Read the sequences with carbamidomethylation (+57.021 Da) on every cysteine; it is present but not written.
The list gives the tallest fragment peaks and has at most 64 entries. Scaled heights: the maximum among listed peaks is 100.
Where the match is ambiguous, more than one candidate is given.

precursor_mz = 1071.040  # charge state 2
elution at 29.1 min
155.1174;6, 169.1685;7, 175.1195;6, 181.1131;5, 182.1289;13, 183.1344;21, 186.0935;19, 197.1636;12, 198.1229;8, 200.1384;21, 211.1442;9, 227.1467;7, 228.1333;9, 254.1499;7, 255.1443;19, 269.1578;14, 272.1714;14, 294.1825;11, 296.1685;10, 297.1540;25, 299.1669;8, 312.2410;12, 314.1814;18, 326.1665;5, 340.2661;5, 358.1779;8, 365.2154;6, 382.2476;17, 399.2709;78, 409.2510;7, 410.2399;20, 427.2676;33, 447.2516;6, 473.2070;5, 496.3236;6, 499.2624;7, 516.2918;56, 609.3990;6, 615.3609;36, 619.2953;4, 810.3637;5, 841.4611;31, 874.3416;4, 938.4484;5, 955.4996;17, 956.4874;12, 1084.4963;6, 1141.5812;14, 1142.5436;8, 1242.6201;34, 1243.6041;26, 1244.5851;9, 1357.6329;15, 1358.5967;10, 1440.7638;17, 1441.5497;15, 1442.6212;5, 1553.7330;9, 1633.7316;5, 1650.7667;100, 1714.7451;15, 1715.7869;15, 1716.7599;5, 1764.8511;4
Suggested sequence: KANIPIM[Oxidation]DTGENPEVPFPR (prob. 99%)
Molecular formula: C94H149N25O30S; Backbone bonds with an ion: 12 of 18; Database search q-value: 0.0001; Protein: V-type proton ATPase 116 kDa subunit a 1 (Atp6v0a1, Q9Z1G4); Residues: 74-92; Neutral mass: 2140.065 Da; Order taken from the database: K1-A2, P5-M7, G10-E11, P13-E14, P16-F17
Peaks accounted for:
ion	m/z
y1	175.1195
y2	272.1714
y4	516.2918
y5	615.3609
y7	841.4611
y8	955.4996
y10	1141.5812
y11	1242.6201
y12	1357.6329
b2	200.1384
b3	314.1814
b4	427.2676
y2-NH3	255.1443
y4-NH3	499.2624
b2-H2O	182.1289
b3-H2O	296.1685
b3-NH3	297.1540
b4-H2O	409.2510
b4-NH3	410.2399
a4	399.2709
int IP	211.1442
int NI	228.1333
int PIM[Oxidation]	358.1779
int PIM[Oxidation]D	473.2070

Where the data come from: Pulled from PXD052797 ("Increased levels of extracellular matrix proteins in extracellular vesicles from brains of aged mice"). Organism: Mus musculus. Experimental condition: strain: C57BL/6J; material: brain extracellular vesicles. Protease used: trypsin. Analysis was carried out on Q Exactive HF.